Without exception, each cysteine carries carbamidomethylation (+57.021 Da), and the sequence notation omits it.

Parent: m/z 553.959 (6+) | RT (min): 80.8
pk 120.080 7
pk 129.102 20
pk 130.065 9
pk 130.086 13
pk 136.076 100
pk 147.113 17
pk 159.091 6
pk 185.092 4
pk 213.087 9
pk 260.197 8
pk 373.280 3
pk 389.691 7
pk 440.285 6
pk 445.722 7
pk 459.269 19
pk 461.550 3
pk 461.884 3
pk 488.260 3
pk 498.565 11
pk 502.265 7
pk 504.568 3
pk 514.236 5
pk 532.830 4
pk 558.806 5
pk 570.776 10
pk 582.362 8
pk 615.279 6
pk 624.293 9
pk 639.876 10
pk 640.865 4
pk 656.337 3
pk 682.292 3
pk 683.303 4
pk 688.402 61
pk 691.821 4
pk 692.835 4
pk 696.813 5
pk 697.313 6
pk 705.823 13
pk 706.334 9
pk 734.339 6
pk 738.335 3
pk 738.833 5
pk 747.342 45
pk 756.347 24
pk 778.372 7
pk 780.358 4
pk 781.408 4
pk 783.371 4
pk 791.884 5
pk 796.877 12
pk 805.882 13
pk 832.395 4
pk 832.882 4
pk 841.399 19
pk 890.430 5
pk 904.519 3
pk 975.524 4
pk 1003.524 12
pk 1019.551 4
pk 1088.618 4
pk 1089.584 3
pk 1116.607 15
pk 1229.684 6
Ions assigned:
  147.113 y1+
  260.197 y2+
  373.280 y3+
  532.830 y9++
  582.362 y10++
  639.876 y11++
  688.402 y12++
  459.269 y12+++
  904.519 y16++
  624.293 b11++
  705.823 b12++
  756.347 b13++
  504.568 b13+++
  805.882 b14++
  841.399 b15++
  129.102 y1-H2O+
  130.086 y1-NH3+
  696.813 b12-H2O++
  697.313 b12-NH3++
  747.342 b13-H2O++
  796.877 b14-H2O++
  832.395 b15-H2O++
  832.882 b15-NH3++
  185.092 internal PD-CO
  213.087 internal PD
  136.076 imm. Y
Plausible peptides: {"KTHIQDNHDGTYTVAYVPDVTGRYTILIK": "highly likely, 90%"}
Mods: none
Molecular formula: C149H232N40O46
Calculated monoisotopic mass: 3317.7044 Da
Explained intensity: 67%
Bonds covered: 12 of 28
Protein match: Filamin-A (FLNA, P21333)
Location: 1593-1621
Protein's organism: Homo sapiens
Measured neutral mass: 3317.710 Da
Order not shown by the fragments: K1-T11, Y16-V17, T21-I26

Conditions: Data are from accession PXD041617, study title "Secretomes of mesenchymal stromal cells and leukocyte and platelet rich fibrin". The sample is from Homo sapiens. Experimental condition: material: L-PRF conditioned medium; extract: conditioned medium, 3 kDa ultrafiltration. Proteins were cut into peptides with trypsin. Instrument and fragmentation method: LTQ Orbitrap Elite, HCD.